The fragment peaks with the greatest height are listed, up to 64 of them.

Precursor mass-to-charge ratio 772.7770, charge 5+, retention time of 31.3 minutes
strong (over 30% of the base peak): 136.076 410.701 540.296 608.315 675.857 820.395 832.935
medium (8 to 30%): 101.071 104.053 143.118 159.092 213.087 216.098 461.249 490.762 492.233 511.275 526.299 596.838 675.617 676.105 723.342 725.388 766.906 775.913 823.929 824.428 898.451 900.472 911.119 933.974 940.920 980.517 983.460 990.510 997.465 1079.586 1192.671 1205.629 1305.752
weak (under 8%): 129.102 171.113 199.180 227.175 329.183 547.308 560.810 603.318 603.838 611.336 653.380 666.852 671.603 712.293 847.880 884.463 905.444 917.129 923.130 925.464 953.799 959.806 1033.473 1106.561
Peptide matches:
1) SQLAEKAGVHVTEVTNMAIWGNHSSTQYPDFTNAR (99%)
Modified residues: none
Molecular formula: C167H255N49O55S
Matched intensity: 67%
Bond coverage: 18 of 34
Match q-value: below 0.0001
Protein's organism: Akkermansia muciniphila
Neutral mass: 3858.849 Da
Residues the ladder does not order: S1-Q2, A4-H10, G21-Q27, T32-R35
Fragment assignments: imm. Q 101.071, imm. M 104.053, imm. Y 136.076, imm. W 159.092, PD internal 213.087, b2 216.098, b3 329.183, y7^2+ 410.701, y4 461.249, y8^2+ 492.233, b10^2+ 511.275, b11^2+ 560.810, y5 608.315, b12^2+ 611.336, b13-H2O^2+ 666.852, b13^2+ 675.857, y6 723.342, b14^2+ 725.388, b15-H2O^2+ 766.906, b15^2+ 775.913, y7 820.395, b16-H2O^2+ 823.929, b16-NH3^2+ 824.428, b16^2+ 832.935, y15^2+ 847.880, b17^2+ 898.451, b18-NH3^2+ 925.464, b18^2+ 933.974, y16^2+ 940.920, b27^3+ 959.806, y8 983.460, b19^2+ 990.510, y17^2+ 997.465

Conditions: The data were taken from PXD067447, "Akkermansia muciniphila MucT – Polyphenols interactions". Source organism: Akkermansia muciniphila ATCC BAA-835. Protease: trypsin. Measured on Orbitrap Exploris 480 (HCD).